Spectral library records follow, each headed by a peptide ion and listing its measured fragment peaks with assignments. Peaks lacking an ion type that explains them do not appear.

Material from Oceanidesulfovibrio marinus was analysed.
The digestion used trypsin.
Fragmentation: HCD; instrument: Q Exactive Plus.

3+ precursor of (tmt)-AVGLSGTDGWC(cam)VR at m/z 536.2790
(457.296, 1.00) [b3]
(570.381, 0.55) [b4]
(677.316, 0.52) [y5]
(434.217, 0.43) [y3]
(175.119, 0.40) [y1]
(792.344, 0.26) [y6]
(159.091, 0.23) [imm(W)]
(657.412, 0.23) [b5]
(620.296, 0.18) [y4]
(542.386, 0.17) [a4]
(230.170, 0.17) [intact tag]
(400.274, 0.17) [b2]
(714.434, 0.16) [b6]
(301.206, 0.16) [b1]
(274.187, 0.12) [y2]
(466.705, 0.11) [y8-H2O^2]
(1019.434, 0.08) [y9-H2O]
(417.190, 0.07) [y3-NH3]
(158.092, 0.07) [y1-NH3]
(950.418, 0.06) [y8]
Estimated probability: 99%

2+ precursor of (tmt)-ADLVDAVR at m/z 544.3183
(175.119, 1.00) [y1]
(345.224, 0.84) [y3]
(743.413, 0.63) [b5]
(230.170, 0.63) [intact tag]
(301.207, 0.27) [b1]
(416.234, 0.26) [b2]
(814.450, 0.22) [b6]
(672.402, 0.20) [y6]
(158.092, 0.19) [y1-NH3]
(529.317, 0.14) [b3]
(273.212, 0.13) [a1]
(628.388, 0.10) [b4]
(112.087, 0.09) [imm(R-NH3)]
(913.512, 0.08) [b7]
(257.160, 0.07) [y2-NH3]
(171.113, 0.05) [internal-AV]
(328.198, 0.05) [y3-NH3]
Estimated probability: 99%

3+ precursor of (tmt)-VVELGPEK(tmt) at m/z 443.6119
(557.349, 1.00) [b3]
(505.318, 0.89) [y2]
(376.275, 0.76) [y1]
(301.689, 0.75) [y3^2]
(602.371, 0.28) [y3]
(727.455, 0.28) [b5]
(428.307, 0.27) [b2]
(230.170, 0.25) [intact tag]
(487.307, 0.25) [y2-H2O]
(329.238, 0.20) [b1]
(670.433, 0.18) [b4]
(155.081, 0.16) [internal-GP]
(659.393, 0.16) [y4]
(199.108, 0.11) [internal-PE-CO]
(529.354, 0.10) [a3]
(292.684, 0.09) [y3-H2O^2]
(102.055, 0.08) [imm(E)]
(301.243, 0.08) [a1]
(227.102, 0.08) [internal-PE]
(330.199, 0.07) [y4^2]
(642.440, 0.04) [a4]
(321.195, 0.03) [y4-H2O^2]
(400.311, 0.02) [a2]
(244.157, 0.02) [y2-H2O^2]
Estimated probability: 99%

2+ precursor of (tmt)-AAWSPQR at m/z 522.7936
(175.119, 1.00) [y1]
(230.170, 0.92) [intact tag]
(645.356, 0.66) [b4]
(383.203, 0.33) [y3-NH3]
(301.207, 0.30) [b1]
(372.243, 0.26) [b2]
(558.323, 0.24) [b3]
(744.379, 0.20) [y6]
(273.212, 0.18) [a1]
(513.789, 0.17) [prec-H2O^2]
(870.468, 0.16) [b6]
(158.092, 0.16) [y1-NH3]
(400.230, 0.12) [y3]
(627.343, 0.12) [b4-H2O]
(487.266, 0.12) [y4]
(673.339, 0.11) [y5]
(112.087, 0.10) [imm(R-NH3)]
Estimated probability: 99%

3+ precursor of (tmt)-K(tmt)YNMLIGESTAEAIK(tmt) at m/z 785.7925
(376.275, 1.00) [y1]
(554.833, 0.61) [b5^2]
(611.375, 0.45) [b6^2]
(704.407, 0.33) [b8^2]
(560.396, 0.31) [y3]
(689.439, 0.27) [y4]
(230.170, 0.27) [intact tag]
(498.291, 0.26) [b4^2]
(489.359, 0.25) [y2]
(760.476, 0.20) [y5]
(1134.620, 0.20) [y9]
(747.923, 0.18) [b9^2]
(898.486, 0.16) [b12^2]
(639.885, 0.16) [b7^2]
(948.555, 0.14) [y7]
(861.525, 0.14) [y6]
(789.442, 0.13) [b10-H2O^2]
(779.787, 0.12) [prec-H2O^3]
(934.006, 0.10) [b13^2]
(432.770, 0.09) [b3^2]
(833.965, 0.09) [b11^2]
(798.447, 0.09) [b10^2]
(1108.653, 0.07) [b5]
(824.960, 0.07) [b11-H2O^2]
(738.917, 0.06) [b9-H2O^2]
(1247.705, 0.05) [y10]
(1221.741, 0.04) [b6]
(1077.597, 0.04) [y8]
(990.551, 0.03) [b14^2]
Estimated probability: 99%